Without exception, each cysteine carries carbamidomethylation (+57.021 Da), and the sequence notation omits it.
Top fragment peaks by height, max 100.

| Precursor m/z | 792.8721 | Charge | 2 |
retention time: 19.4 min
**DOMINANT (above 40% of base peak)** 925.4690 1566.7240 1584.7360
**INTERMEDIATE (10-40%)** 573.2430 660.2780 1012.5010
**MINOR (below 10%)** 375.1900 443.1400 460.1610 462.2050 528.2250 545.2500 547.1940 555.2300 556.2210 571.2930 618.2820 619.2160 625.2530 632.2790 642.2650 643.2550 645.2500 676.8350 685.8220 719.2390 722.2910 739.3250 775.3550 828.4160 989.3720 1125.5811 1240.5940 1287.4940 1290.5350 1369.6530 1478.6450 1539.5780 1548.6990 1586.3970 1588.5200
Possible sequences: {"QSEDISPPINEEAR": "99%"}
Modified residues: none | Chemical formula: C65H105N19O27 | Calculated mass: 1583.7427 Da | Share of listed intensity explained: 76% | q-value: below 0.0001 | Source protein: DUF300-domain-containing protein (PDIGIT_LOCUS4298, A0A9W4U8G9) | Species: Periconia digitata
Peak annotations: 375.1900 is y3, 443.1400 is b4-NH3, 460.1610 is b4, 545.2500 is a5, 555.2300 is b5-H2O, 556.2210 is b5-NH3, 573.2430 is b5, 618.2820 is y5, 642.2650 is b6-H2O, 643.2550 is b6-NH3, 660.2780 is b6, 739.3250 is b7-H2O, 828.4160 is y7, 925.4690 is y8, 1012.5010 is y9, 1125.5811 is y10, 1240.5940 is y11, 1369.6530 is y12, 1584.7360 is prec

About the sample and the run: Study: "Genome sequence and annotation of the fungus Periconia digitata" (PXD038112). The material is from Periconia digitata. Sample conditions: strain: Y3 (CNCM I-4278); material: mycelium. Protease for the digest: trypsin. Instrument used: timsTOF Pro.